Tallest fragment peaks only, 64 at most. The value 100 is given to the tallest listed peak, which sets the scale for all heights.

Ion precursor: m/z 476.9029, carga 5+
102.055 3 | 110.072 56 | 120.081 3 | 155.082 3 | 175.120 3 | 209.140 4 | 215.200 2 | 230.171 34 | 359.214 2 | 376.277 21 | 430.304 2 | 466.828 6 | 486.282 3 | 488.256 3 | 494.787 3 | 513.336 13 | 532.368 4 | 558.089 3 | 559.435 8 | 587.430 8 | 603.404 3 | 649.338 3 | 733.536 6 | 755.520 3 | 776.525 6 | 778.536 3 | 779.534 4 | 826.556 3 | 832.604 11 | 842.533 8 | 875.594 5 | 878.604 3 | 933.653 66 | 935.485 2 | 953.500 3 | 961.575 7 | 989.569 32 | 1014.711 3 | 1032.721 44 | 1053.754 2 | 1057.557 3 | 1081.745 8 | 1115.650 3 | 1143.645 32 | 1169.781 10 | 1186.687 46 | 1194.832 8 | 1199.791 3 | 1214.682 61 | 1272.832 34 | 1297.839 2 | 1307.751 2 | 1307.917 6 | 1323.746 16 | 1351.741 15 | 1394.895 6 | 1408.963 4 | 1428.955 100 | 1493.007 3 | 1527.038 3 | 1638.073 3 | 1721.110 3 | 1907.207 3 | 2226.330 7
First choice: [TMT6plex]-K[TMT6plex]K[TMT6plex]HLITTQTEHK[TMT6plex]
Estimated confidence: 99%
Not ruled out: none found
PTMs: a TMT 6/10/11-plex tag on the N-terminus, a TMT 6/10/11-plex tag on K1, a TMT 6/10/11-plex tag on K2 and a TMT 6/10/11-plex tag on K12
Theoretical neutral mass: 2379.4773 Da
Mass error: +0.3 ppm
Intensity explained: 23%
Bond coverage: 8 of 11
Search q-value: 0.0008
Protein match: Cysteine desulfurase (NFS1, Q9Y697)
Position in protein: 146-157
Organism: Homo sapiens
Precursor neutral mass: 2379.478 Da
Ions assigned:
102.055 3 [imm E] | 110.072 56 [imm H] | 120.081 3 [?] | 155.082 3 [?] | 175.120 3 [?] | 209.140 4 [?] | 215.200 2 [?] | 230.171 34 [tag ion] | 359.214 2 [?] | 376.277 21 [y1] | 430.304 2 [?] | 466.828 6 [?] | 486.282 3 [?] | 488.256 3 [?] | 494.787 3 [?] | 513.336 13 [y2] | 532.368 4 [b3-H2O++] | 558.089 3 [?] | 559.435 8 [a1] | 587.430 8 [b1] | 603.404 3 [?] | 649.338 3 [?] | 733.536 6 [?] | 755.520 3 [?] | 776.525 6 [?] | 778.536 3 [?] | 779.534 4 [?] | 826.556 3 [?] | 832.604 11 [?] | 842.533 8 [?] | 875.594 5 [?] | 878.604 3 [?] | 933.653 66 [?] | 935.485 2 [?] | 953.500 3 [?] | 961.575 7 [?] | 989.569 32 [?] | 1014.711 3 [?] | 1032.721 44 [?] | 1053.754 2 [a3] | 1057.557 3 [?] | 1081.745 8 [b3] | 1115.650 3 [?] | 1143.645 32 [?] | 1169.781 10 [?] | 1186.687 46 [?] | 1194.832 8 [b4] | 1199.791 3 [?] | 1214.682 61 [?] | 1272.832 34 [?] | 1297.839 2 [?] | 1307.751 2 [?] | 1307.917 6 [b5] | 1323.746 16 [?] | 1351.741 15 [?] | 1394.895 6 [?] | 1408.963 4 [b6] | 1428.955 100 [?] | 1493.007 3 [?] | 1527.038 3 [?] | 1638.073 3 [b8] | 1721.110 3 [b9-H2O] | 1907.207 3 [?] | 2226.330 7 [?]

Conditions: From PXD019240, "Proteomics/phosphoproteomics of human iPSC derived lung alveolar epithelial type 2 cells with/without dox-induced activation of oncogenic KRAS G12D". This one is from Homo sapiens. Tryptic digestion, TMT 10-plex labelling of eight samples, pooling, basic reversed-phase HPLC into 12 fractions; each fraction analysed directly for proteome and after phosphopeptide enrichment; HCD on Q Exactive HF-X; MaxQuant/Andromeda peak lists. Sample conditions: strain: iPSC line with NKX2-1 GFP and SFTPC tdTomato reporters; material: iPSC-derived alveolar epithelial type 2 cells; genotype: doxycycline-inducible KRAS G12D in AAVS1; extract: whole proteome; tmt mix: doxycycline vs vehicle. Proteolysis: trypsin. MS used: Q Exactive HF-X. Fragment m/z values are singly charged equivalents where a charge could be assigned, and as recorded otherwise.